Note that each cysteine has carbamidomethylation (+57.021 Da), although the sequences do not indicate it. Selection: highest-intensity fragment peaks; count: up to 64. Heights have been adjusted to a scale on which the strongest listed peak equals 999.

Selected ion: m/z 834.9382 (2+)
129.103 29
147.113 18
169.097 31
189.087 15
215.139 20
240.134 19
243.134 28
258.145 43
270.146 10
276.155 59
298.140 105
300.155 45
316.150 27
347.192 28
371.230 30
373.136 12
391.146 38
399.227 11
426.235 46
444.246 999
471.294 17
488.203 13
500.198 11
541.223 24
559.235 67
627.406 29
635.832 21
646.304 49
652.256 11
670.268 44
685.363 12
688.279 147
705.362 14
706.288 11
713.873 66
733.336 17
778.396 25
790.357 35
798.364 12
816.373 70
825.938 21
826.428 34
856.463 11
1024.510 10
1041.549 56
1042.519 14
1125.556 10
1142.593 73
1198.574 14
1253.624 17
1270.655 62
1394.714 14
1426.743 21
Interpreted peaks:
147.113: y1
471.294: y4
856.463: y7
1041.549: y9
1142.593: y10
1270.655: y11
635.832: y11^2
1426.743: y13
713.873: y13^2
778.396: y14^2
243.134: b2
300.155: b3
399.227: b4
685.363: b7
1198.574: b11
1394.714: b13
129.103: y1-H2O
258.145: y2-NH3
1024.510: y9-NH3
1125.556: y10-NH3
1253.624: y11-NH3
705.362: y13-NH3^2
215.139: a2
371.230: a4
825.938: precursor-H2O^2
826.428: precursor-NH3^2
Proposed peptide: IEGVQTGQNDRPVQK (prob. 0.99)
Precursor mass error: +1.6 ppm
Matched intensity: 27%
Backbone bonds with an ion: 11 of 14

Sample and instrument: Protein digestion was performed with trypsin. Fragmentation: HCD.